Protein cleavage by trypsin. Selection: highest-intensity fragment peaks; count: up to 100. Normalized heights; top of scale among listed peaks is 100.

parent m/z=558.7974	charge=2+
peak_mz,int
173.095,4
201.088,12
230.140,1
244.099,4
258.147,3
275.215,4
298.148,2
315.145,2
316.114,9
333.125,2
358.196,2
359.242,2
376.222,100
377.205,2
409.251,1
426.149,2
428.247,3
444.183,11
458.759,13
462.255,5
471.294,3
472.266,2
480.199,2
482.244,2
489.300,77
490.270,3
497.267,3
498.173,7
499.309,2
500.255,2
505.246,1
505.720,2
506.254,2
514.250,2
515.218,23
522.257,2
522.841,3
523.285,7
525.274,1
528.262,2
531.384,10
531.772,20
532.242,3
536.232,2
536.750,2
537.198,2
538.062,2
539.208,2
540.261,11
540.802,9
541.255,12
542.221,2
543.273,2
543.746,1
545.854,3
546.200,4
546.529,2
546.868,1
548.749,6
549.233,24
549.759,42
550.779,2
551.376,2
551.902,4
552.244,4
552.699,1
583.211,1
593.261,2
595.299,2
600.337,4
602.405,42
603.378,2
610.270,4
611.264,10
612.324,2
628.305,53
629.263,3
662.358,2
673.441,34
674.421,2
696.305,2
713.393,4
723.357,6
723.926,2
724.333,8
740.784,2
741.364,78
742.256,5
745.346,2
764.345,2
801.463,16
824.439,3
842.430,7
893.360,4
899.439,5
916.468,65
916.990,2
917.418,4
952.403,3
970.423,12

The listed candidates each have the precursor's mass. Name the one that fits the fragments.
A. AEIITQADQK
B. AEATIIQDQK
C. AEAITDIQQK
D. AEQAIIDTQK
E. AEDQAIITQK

E - AEDQAIITQK.

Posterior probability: 99%
Fragment annotation: 376.222 (y3), 489.300 (y4), 602.405 (y5), 673.441 (y6), 801.463 (y7), 458.759 (y8++), 523.285 (y9++), 201.088 (b2), 316.114 (b3), 444.183 (b4), 515.218 (b5), 628.305 (b6), 741.364 (b7), 842.430 (b8), 258.147 (y2-NH3), 358.196 (y3-H2O), 471.294 (y4-H2O), 472.266 (y4-NH3), 426.149 (b4-H2O), 498.173 (b5-NH3), 610.270 (b6-H2O), 611.264 (b6-NH3), 723.357 (b7-H2O), 724.333 (b7-NH3), 824.439 (b8-H2O), 173.095 (a2), 713.393 (a7), 244.099 (internal DQ)